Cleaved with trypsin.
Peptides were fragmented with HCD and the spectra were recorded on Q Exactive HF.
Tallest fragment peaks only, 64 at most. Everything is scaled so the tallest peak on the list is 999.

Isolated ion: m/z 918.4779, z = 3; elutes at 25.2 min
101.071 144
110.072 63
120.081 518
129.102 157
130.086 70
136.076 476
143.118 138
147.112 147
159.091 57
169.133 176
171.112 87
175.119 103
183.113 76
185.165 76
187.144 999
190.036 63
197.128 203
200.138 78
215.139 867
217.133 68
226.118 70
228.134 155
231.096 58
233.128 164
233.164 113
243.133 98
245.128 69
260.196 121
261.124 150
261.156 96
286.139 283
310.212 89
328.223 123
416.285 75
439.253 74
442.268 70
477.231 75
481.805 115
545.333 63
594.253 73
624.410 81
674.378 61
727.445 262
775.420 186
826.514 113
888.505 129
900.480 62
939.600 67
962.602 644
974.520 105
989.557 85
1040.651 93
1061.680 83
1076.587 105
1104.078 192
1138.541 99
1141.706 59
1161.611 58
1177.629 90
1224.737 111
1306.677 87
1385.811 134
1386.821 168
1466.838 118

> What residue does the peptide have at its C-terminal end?
K, lysine.

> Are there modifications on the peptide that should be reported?
None.

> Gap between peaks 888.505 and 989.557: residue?
It works out to 101.052, which fits threonine (T) (residue mass 101.048).

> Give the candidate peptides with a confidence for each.
IFTDLQSEGFPVIETSTLTEEGVIK
Confidence: very strong

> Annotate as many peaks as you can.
{"101.071": "Q immonium", "120.081": "F immonium", "129.102": "y1-H2O", "130.086": "y1-NH3", "147.112": "y1", "233.164": "a2", "260.196": "y2", "261.156": "b2", "286.139": "int. EGV", "310.212": "int. PVI", "416.285": "y4", "439.253": "int. PVIE", "477.231": "b4", "545.333": "y5", "674.378": "y6", "775.420": "y7", "888.505": "y8", "989.557": "y9", "1076.587": "y10", "1138.541": "b10", "1177.629": "y11", "1306.677": "y12"}

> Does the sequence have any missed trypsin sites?
Missed cleavages: none.

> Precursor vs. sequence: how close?
The computed m/z is 918.4759; the error is therefore +2.2 ppm.